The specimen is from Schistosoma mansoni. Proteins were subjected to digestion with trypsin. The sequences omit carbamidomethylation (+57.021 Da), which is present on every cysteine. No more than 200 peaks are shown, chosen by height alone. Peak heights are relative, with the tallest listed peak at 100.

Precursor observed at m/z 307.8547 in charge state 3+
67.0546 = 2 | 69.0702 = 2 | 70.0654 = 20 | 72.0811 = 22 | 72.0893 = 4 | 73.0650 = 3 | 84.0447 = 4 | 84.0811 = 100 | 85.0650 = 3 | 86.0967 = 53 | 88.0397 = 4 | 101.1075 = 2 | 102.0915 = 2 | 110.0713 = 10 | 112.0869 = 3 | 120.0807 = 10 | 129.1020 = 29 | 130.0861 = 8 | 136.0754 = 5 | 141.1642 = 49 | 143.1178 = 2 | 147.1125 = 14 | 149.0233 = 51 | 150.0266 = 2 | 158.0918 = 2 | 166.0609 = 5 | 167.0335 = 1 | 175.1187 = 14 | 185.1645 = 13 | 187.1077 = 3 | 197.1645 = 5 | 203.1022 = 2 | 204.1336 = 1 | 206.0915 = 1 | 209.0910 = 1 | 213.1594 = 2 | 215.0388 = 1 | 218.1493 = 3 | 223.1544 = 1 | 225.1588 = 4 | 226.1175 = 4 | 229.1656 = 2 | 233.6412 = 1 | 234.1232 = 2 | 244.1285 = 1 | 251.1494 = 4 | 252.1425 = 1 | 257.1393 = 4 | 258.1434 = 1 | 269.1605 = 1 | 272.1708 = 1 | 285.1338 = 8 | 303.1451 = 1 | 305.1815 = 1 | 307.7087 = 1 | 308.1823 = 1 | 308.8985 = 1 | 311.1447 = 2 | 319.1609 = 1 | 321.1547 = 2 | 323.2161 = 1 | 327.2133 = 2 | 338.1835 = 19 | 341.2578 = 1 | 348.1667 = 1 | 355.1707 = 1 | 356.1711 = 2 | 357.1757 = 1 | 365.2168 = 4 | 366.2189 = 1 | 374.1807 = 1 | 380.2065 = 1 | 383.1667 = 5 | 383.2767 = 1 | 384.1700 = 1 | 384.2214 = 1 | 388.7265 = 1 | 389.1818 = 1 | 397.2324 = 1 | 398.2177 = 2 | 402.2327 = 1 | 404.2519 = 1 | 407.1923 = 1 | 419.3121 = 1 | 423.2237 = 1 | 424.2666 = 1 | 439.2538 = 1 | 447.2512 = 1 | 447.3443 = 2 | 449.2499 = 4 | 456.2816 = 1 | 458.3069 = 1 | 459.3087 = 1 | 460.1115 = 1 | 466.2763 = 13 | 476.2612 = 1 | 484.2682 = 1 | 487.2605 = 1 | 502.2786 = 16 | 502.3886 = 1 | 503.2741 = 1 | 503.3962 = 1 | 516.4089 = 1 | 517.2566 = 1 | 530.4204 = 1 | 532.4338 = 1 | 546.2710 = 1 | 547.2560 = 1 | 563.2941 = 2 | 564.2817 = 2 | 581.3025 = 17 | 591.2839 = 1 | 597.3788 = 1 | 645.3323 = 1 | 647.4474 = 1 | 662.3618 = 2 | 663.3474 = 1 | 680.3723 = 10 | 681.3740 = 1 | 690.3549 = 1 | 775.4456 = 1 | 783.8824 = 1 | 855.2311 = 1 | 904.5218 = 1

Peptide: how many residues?
A total of 7 residues.

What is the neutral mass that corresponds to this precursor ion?
Evaluating 3 × (m/z − 1.00728) gives 920.542 Da.

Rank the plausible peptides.
KLVDKYR
Posterior probability: 99%
Close rivals: n/a

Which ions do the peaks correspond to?
72.0811 imm. V | 84.0811 imm. K-NH3 | 86.0967 imm. L/I | 88.0397 imm. D | 101.1075 a(1) | 112.0869 imm. R-NH3 | 136.0754 imm. Y | 158.0918 y(1)-NH3 | 175.1187 y(1) | 225.1588 b(2)-NH3 | 233.6412 y(3)(2+) | 321.1547 y(2)-NH3 | 338.1835 y(2) | 341.2578 b(3) | 365.2168 b(6)-H2O(2+) | 397.2324 y(6)(2+) | 407.1923 int. DKY | 439.2538 b(4)-NH3 | 449.2499 y(3)-NH3 | 456.2816 b(4) | 466.2763 y(3) | 563.2941 y(4)-H2O | 564.2817 y(4)-NH3 | 581.3025 y(4) | 662.3618 y(5)-H2O | 663.3474 y(5)-NH3 | 680.3723 y(5) | 681.3740 y(5) iso1 | 775.4456 y(6)-H2O